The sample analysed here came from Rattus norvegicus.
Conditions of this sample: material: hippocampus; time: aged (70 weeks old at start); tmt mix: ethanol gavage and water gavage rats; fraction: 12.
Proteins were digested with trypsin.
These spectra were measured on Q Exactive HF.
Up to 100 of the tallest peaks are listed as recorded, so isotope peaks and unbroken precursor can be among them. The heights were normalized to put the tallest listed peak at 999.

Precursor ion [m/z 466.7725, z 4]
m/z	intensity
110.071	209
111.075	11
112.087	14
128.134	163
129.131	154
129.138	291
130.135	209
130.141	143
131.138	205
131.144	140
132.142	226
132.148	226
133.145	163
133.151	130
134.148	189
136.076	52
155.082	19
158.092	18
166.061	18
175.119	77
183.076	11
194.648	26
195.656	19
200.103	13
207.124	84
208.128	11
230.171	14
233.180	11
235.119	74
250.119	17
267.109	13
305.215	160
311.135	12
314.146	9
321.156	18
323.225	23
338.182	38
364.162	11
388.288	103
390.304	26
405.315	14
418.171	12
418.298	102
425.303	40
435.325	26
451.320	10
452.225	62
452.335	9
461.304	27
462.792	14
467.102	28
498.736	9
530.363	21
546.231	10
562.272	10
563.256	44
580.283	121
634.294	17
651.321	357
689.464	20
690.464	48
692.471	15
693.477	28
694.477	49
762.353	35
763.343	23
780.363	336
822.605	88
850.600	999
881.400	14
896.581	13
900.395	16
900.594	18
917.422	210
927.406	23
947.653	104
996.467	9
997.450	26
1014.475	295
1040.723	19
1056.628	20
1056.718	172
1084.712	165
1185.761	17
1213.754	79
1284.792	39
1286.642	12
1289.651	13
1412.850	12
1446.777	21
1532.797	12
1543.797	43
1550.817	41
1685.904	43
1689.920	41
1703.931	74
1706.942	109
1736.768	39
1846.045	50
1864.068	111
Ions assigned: 110.071 = imm. H, 111.075 = imm. H isotope, 112.087 = imm. R-NH3, 128.134 = reporter ion, 129.131 = reporter ion, 129.138 = reporter ion, 130.135 = reporter ion, 130.141 = reporter ion, 131.138 = reporter ion, 131.144 = reporter ion, 132.142 = reporter ion, 132.148 = reporter ion, 133.145 = reporter ion, 133.151 = reporter ion, 134.148 = reporter ion, 136.076 = imm. Y, 158.092 = y1-NH3, 175.119 = y1, 200.103 = int. AQ, 207.124 = int. PH-CO, 208.128 = int. PH-CO isotope, 235.119 = int. PH, 267.109 = int. HE, 305.215 = intact tag, 314.146 = int. AQN, 321.156 = y2-NH3, 338.182 = y2, 364.162 = int. PHE, 390.304 = a1, 418.298 = b1, 452.225 = y3, 498.736 = y8-H2O++, 530.363 = int. K(tmtpro)P, 562.272 = y4-H2O, 563.256 = y4-NH3, 580.283 = y4, 634.294 = y5-NH3, 651.321 = y5, 762.353 = y6-H2O, 763.343 = y6-NH3, 780.363 = y6, 822.605 = a2, 850.600 = b2, 900.395 = y7-NH3, 917.422 = y7, 947.653 = b3, 996.467 = y8-H2O, 997.450 = y8-NH3, 1014.475 = y8, 1056.718 = a4, 1084.712 = b4, 1185.761 = a5, 1213.754 = b5, 1284.792 = b6, 1412.850 = b7, 1446.777 = y9, 1864.068 = prec
Rank 1: (tmtpro)-LK(tmtpro)PHEAQNYR
Posterior probability: 0.99
Modified residues: a TMTpro tag on the N-terminus and a TMTpro tag on K2; Calculated mass: 1863.0612 Da; Share of listed intensity explained: 85%; Cleavages seen: 9 of 9; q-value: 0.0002; Observed mass: 1863.061 Da; Order not fixed by the main ion series: none